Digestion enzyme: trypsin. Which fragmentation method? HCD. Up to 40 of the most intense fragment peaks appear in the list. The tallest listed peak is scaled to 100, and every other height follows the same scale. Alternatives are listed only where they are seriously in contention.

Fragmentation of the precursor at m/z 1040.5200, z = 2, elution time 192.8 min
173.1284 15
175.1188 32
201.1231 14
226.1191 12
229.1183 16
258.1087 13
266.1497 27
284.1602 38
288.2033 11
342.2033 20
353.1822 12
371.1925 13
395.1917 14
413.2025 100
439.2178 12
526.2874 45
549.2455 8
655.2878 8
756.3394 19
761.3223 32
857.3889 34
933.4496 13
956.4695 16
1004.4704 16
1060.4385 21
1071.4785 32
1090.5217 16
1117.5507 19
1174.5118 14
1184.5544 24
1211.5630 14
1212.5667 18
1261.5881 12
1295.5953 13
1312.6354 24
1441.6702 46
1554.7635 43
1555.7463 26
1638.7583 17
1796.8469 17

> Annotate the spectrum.
413.2025 b3; 1441.6702 y12; 526.2874 b4; 1554.7635 y13; 284.1602 b2; 857.3889 y7; 1071.4785 y9; 266.1497 b2-H2O; 1184.5544 y10; 1312.6354 y11; 756.3394 y6; 1796.8469 y15; 956.4695 y8; 229.1183 internal LD; 173.1284 internal VT-CO; 395.1917 b3-H2O; 201.1231 internal VT; 1295.5953 y11-NH3; 258.1087 internal QE; 371.1925 internal QEI; 353.1822 internal QEI-H2O; 439.2178 y3; 655.2878 y5

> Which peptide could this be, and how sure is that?
[Acetyl]-IQEIIEQLDVTTSEYEK (confident)

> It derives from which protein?
60 kDa heat shock protein, mitochondrial (HSPD1, P10809), residues 371 to 387.

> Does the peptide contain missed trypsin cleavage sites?
Zero missed sites.

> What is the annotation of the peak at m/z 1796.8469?
It is y15 at m/z 1796.8469: the last 15 residues (EIIEQLDVTTSEYEK), charge 1+.